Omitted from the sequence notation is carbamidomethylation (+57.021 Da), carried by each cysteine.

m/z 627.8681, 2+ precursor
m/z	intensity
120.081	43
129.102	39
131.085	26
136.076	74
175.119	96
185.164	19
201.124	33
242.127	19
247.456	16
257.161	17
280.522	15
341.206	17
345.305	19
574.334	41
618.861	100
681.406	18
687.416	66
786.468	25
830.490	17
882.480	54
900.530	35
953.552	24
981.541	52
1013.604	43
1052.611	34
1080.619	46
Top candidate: (fo)-GRLNVLSNVVR
Certainty: 80%
Neutral mass: 1253.722 Da
Fragment matches: 175.119: y_1 | 201.124: internal LS | 242.127: b_2 | 257.161: y_2-NH3 | 341.206: b_6 2+ | 574.334: y_5 | 618.861: p-H2O 2+ | 681.406: b_6 | 687.416: y_6 | 882.480: b_8 | 900.530: y_8 | 953.552: a_9 | 981.541: b_9 | 1013.604: y_9 | 1080.619: b_10

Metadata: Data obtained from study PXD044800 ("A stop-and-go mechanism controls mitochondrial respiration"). The sample was prepared from Saccharomyces cerevisiae. Protease for the digest: trypsin. Source instrument: Orbitrap Exploris 480.